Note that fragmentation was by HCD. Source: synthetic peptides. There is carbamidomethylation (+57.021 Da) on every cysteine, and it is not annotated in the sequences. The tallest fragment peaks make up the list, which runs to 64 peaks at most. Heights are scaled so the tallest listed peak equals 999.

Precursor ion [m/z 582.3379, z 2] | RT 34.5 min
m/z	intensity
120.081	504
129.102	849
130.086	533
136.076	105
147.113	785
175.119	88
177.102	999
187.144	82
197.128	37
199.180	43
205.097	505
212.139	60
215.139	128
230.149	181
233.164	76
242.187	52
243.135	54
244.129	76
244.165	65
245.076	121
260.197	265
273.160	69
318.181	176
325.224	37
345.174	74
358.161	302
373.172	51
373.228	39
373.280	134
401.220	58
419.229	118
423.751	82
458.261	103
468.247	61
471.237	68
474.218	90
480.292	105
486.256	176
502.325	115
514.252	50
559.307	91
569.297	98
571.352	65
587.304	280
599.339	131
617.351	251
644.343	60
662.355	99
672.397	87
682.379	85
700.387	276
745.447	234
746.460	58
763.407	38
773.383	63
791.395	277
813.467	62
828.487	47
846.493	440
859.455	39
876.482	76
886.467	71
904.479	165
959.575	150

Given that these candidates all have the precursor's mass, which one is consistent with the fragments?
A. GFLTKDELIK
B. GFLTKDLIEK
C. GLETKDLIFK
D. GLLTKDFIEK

A, GFLTKDELIK. In terms of matched b and y ions, the counts are 17 for A, 13 for B, 1 for C and 1 for D.

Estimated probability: 0.99
Fragment annotation: 120.08: Imm-F, 129.10: y1-H2O, 130.09: y1-NH3, 147.11: y1, 177.10: a2, 187.14: int(LT-CO), 197.13: int(LT-H2O), 205.10: b2, 212.14: int(TK-H2O), 215.14: int(LT), 230.15: int(TK), 242.19: y2-H2O, 243.14: int(EL), 244.13: int(KD), 245.08: int(DE), 260.20: y2, 318.18: b3, 345.17: int(TKD), 358.16: int(DEL), 373.17: int(KDE), 373.23: y6++, 373.28: y3, 401.22: b4-H2O, 419.23: b4, 423.75: y7++, 458.26: int(LTKD), 474.22: int(TKDE), 480.29: y8++, 486.26: int(KDEL), 502.33: y4, 599.34: y5-H2O, 617.35: y5, 644.34: b6-H2O, 662.36: b6, 745.45: y6, 773.38: b7-H2O, 791.40: b7, 828.49: y7-H2O, 846.49: y7, 876.48: a8, 886.47: b8-H2O, 904.48: b8, 959.58: y8